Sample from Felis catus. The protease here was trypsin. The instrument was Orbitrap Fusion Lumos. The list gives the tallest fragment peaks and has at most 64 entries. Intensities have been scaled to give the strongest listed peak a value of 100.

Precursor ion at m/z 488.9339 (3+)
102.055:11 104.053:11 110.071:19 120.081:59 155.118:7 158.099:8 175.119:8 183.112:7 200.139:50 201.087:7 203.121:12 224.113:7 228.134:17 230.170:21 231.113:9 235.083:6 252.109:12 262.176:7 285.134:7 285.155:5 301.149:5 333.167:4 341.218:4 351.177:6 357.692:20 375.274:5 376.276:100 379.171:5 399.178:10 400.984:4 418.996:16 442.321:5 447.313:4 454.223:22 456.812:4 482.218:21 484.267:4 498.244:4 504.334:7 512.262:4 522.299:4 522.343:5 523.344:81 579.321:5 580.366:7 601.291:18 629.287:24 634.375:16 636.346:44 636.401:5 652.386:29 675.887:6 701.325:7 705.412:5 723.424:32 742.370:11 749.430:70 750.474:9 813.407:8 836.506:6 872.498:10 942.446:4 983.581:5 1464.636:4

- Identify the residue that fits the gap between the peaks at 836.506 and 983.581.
  The peaks are 147.075 apart, matching phenylalanine (F) with residue mass 147.068.

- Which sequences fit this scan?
  1. MVNHFIAEFK(tmt) (99%)

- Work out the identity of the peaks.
  102.06 [immonium E] | 104.05 [immonium M] | 110.07 [immonium H] | 120.08 [immonium F] | 201.09 [int AE] | 203.12 [a2] | 224.11 [int NH-CO] | 230.17 [intact tag] | 231.11 [b2] | 252.11 [int NH] | 262.18 [y2++] | 285.13 [int HF] | 351.18 [int VNH] | 376.28 [y1] | 399.18 [int NHF] | 454.22 [a4] | 482.22 [b4] | 498.24 [int VNHF] | 512.26 [int NHFI] | 523.34 [y2] | 601.29 [a5] | 629.29 [b5] | 634.38 [y3-H2O] | 652.39 [y3] | 705.41 [y4-H2O] | 723.42 [y4] | 742.37 [b6] | 813.41 [b7] | 836.51 [y5] | 942.45 [b8] | 983.58 [y6]

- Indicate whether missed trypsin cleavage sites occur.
  None were missed.